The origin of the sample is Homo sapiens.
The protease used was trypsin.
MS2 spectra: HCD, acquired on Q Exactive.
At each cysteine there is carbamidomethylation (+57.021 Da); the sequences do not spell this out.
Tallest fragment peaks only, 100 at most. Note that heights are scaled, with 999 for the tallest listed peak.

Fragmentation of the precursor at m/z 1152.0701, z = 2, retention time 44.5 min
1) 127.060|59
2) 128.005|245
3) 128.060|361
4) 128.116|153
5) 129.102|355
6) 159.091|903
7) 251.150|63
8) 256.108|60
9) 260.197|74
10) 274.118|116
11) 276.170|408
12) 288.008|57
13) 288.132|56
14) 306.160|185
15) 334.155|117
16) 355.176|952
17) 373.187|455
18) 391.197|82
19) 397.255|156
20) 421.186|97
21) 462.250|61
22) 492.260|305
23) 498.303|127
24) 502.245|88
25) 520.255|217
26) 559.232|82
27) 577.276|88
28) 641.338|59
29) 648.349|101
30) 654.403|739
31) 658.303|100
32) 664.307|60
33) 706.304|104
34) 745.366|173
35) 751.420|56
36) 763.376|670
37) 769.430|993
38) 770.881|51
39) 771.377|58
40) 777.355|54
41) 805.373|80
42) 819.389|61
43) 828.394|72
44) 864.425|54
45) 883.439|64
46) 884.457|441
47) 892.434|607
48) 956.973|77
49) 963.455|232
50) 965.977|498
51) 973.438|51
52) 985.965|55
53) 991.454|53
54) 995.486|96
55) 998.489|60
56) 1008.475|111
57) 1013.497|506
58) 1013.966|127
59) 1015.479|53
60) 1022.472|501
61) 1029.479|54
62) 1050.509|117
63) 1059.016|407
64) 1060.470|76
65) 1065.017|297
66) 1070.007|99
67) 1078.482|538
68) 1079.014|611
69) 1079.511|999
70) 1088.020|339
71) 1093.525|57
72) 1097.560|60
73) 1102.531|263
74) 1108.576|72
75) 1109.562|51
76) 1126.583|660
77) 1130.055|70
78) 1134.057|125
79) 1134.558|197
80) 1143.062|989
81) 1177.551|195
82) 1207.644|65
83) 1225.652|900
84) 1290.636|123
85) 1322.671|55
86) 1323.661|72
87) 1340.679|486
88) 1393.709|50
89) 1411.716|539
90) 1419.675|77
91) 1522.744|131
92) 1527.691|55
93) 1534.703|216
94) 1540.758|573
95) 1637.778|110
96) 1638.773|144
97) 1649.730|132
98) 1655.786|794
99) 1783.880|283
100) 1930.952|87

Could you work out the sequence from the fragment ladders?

Precursor m/z 1152.0701 at 2+ works out to 2302.126 Da neutral mass.

Start at 19.018 (water plus a proton) and follow the y series from the C-terminus:
y2 260.197: +241.179 = a gap that may be K + L/I (this step gives no order)
y3 397.255: +137.058 = H
y4 498.303: +101.048 = T
y5 654.403: +156.100 = R
y6 769.430: +115.027 = D
y7 884.457: +115.027 = D
y8 1013.497: +129.040 = E
y9 1126.583: +113.086 = L/I
y10 1225.652: +99.069 = V
y11 1340.679: +115.027 = D
y12 1411.716: +71.037 = A
y13 1540.758: +129.042 = E
y14 1655.786: +115.028 = D
y15 1783.880: +128.094 = K
y16 1930.952: +147.072 = F
MH+ minus the last y ion: 372.18 = a stretch of undetermined residues

The b series goes from the N-terminus, and its starting value is a proton (1.007):
b? 373.187: +372.180 = a stretch of undetermined residues
b? 520.255: +147.068 = F
b? 648.349: +128.094 = K
b? 763.376: +115.027 = D
b? 963.455: +200.079 = a gap that may be A + E (this step gives no order)
b? 1078.482: +115.027 = D
b? 1177.551: +99.069 = V
b? 1290.636: +113.085 = L/I
b? 1419.675: +129.039 = E
b? 1534.703: +115.028 = D
b? 1649.730: +115.027 = D

These steps get as far as [372.180 Da]FKDEADVLEDDRTH[241.179 Da], leaving the gaps open. Each L may be isoleucine.

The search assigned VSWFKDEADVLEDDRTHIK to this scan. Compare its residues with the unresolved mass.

VSW weighs 372.180, for the gap of 372.180.
IK weighs 241.179, for the gap of 241.179.
Peptide mass: 2302.123 Da (calculated).

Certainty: confident
Annotated peaks: y1-H2O = 129.102, imm W = 159.091, int. HI = 251.150, int. SW-H2O = 256.108, y2 = 260.197, int. SW = 274.118, int. FK = 276.170, int. WF-CO = 306.160, int. WF = 334.155, b3-H2O = 355.176, b3 = 373.187, int. FKD = 391.197, y3 = 397.255, int. SWF = 421.186, int. WFK = 462.250, a4 = 492.260, y4 = 498.303, b4-H2O = 502.245, b4 = 520.255, int. WFKD = 577.276, b5 = 648.349, y5 = 654.403, b6-H2O = 745.366, y6-H2O = 751.420, b6 = 763.376, y6 = 769.430, y13(2+) = 770.881, y13(2+) iso1 = 771.377, y14-H2O(2+) = 819.389, y14(2+) = 828.394, y15-H2O(2+) = 883.439, y7 = 884.457, y16-H2O(2+) = 956.973, b8 = 963.455, y16(2+) = 965.977, y8-H2O = 995.486, y8 = 1013.497, b17-NH3(2+) = 1013.966, b17(2+) = 1022.472, y17-NH3(2+) = 1050.509, y17(2+) = 1059.016, b9-H2O = 1060.470, b18-H2O(2+) = 1070.007, b9 = 1078.482, b18(2+) = 1079.014, b18(2+) iso1 = 1079.511, y18-H2O(2+) = 1093.525, y18(2+) = 1102.531, y9-H2O = 1108.576, y9-NH3 = 1109.562, y9 = 1126.583, prec-H2O(2+) = 1143.062, b10 = 1177.551, y10-H2O = 1207.644, y10 = 1225.652, b11 = 1290.636, y11-H2O = 1322.671, y11-NH3 = 1323.661, y11 = 1340.679, y12-H2O = 1393.709, y12 = 1411.716, b12 = 1419.675, y13-H2O = 1522.744, b13 = 1534.703, y13 = 1540.758, y14-H2O = 1637.778, y14-H2O iso1 = 1638.773, b14 = 1649.730, y14 = 1655.786, y15 = 1783.880, y16 = 1930.952